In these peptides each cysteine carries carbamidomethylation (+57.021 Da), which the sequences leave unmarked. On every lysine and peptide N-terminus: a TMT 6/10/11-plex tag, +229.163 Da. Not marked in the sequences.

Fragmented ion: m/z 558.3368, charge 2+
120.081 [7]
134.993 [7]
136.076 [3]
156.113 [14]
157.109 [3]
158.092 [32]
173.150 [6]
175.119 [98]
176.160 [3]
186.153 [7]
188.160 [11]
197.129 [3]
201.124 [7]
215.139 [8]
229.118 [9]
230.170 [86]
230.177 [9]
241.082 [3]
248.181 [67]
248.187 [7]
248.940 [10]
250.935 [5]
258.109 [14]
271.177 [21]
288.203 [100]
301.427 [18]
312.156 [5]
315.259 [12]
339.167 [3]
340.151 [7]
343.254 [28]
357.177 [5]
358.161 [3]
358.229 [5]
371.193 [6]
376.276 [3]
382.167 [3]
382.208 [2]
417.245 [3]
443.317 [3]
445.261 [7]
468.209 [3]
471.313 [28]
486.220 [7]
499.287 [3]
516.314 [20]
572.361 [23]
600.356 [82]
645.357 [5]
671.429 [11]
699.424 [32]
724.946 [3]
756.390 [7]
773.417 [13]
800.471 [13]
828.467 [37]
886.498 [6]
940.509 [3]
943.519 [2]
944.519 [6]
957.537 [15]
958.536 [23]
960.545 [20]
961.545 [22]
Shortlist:
- LQEVEIR, 80%
- LQEVELR, 15%
These differ only by I and L, which have the same mass.
Measured neutral mass: 1114.659 Da
Peak identities (top candidate):
y1	175.119
y2	288.203
y3	417.245
y4	516.314
y5	645.357
y6	773.417
b1	343.254
b2	471.313
b3	600.356
b4	699.424
b5	828.467
y1-H2O	157.109
y1-NH3	158.092
y2-NH3	271.177
y4-NH3	499.287
y6-NH3	756.390
a1	315.259
a2	443.317
a3	572.361
a4	671.429
a5	800.471
internal EV-CO	201.124
internal EV	229.118
internal QE	258.109
internal QEV-H2O	339.167
internal EVE-H2O	340.151
internal QEV	357.177
internal EVE	358.161
internal QEVE	486.220
cleaved tag	230.170

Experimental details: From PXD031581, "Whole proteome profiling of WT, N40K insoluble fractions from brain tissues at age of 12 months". Species sampled: Mus musculus. Sample conditions: run type: fraction series; material: hippocampus; time: 12 months of age; extract: RIPA-insoluble fraction (8 M urea, 2% SDS); tmt mix: wild type and N40K transgenic; fraction: 36. Digestion was done with trypsin. Precursors were fragmented using HCD; instrument: Q Exactive HF.